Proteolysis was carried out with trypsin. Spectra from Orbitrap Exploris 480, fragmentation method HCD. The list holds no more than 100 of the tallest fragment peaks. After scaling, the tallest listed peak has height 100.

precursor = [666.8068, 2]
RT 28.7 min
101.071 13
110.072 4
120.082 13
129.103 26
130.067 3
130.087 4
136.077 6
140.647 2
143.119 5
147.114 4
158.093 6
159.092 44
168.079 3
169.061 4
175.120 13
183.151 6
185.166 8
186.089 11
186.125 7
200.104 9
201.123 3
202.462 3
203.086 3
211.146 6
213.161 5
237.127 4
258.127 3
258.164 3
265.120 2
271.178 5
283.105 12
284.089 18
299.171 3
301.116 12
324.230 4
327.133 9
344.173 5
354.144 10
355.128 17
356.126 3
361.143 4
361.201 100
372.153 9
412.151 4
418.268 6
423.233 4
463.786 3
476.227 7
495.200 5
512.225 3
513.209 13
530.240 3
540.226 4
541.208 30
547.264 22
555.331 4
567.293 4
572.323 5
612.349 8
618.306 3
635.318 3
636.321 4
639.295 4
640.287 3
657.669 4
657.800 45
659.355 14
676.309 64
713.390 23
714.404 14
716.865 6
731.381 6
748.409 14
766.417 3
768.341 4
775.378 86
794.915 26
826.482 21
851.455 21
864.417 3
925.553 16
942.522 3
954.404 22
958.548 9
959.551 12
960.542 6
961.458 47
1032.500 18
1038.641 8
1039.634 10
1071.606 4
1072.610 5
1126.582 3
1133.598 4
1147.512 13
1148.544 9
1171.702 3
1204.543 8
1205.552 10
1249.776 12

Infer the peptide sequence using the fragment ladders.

Precursor neutral mass is 1331.599 Da (m/z 666.8068, charge state 2+).

y-ion series, C-terminus onward, starting at 19.018 (water plus a proton):
y1 175.120: +156.102 = R
y2 361.201: +186.081 = W
y3 476.227: +115.026 = D
y4 547.264: +71.037 = A
y5 676.309: +129.045 = E
y6 775.378: +99.069 = V
y7 961.458: +186.080 = W
y8 1032.500: +71.042 = A
y10 1204.543: +172.043 = possibly D + G
Gap between the last y ion and the whole peptide (MH+): 128.06 = Q

b ions in order from the N-terminus, measured from a proton (1.007):
b2 186.089: +185.082 = possibly A + N, or G + Q
b3 301.116: +115.027 = D
b4 372.153: +71.037 = A

Given the precursor mass, the b ion at 186.089 and the y ion at 1204.543 break bonds that are 57.02 apart: G

Match = QGDAWVEADWR, mass (calc.) = 1331.589 Da.

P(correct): 0.99
Fragment matches: 101.071 -> a1 | 158.093 -> a2 | 159.092 -> imm W | 168.079 -> b2-18 | 169.061 -> b2-17 | 175.120 -> y1 | 186.089 -> b2 | 258.127 -> internal-AW | 283.105 -> b3-18 | 284.089 -> b3-17 | 301.116 -> b3 | 344.173 -> y2-17 | 354.144 -> b4-18 | 355.128 -> b4-17 | 361.201 -> y2 | 372.153 -> b4 | 476.227 -> y3 | 530.240 -> y4-17 | 540.226 -> b5-18 | 541.208 -> b5-17 | 547.264 -> y4 | 639.295 -> b6-18 | 657.800 -> precursor-18^2 | 676.309 -> y5 | 768.341 -> b7-18 | 775.378 -> y6 | 954.404 -> b9-18 | 961.458 -> y7 | 1032.500 -> y8 | 1204.543 -> y10 | 1205.552 -> y10 isotope
Probable second peptide in the scan: GKTYANIPIIVITGHTGLK [z=3] - 147.114 -> y1 | 186.125 -> b2 | 418.268 -> y4 | 555.331 -> y5 | 612.349 -> y6 | 635.318 -> b6 | 826.482 -> y8 | 925.553 -> y9 | 958.548 -> b9 | 1038.641 -> y10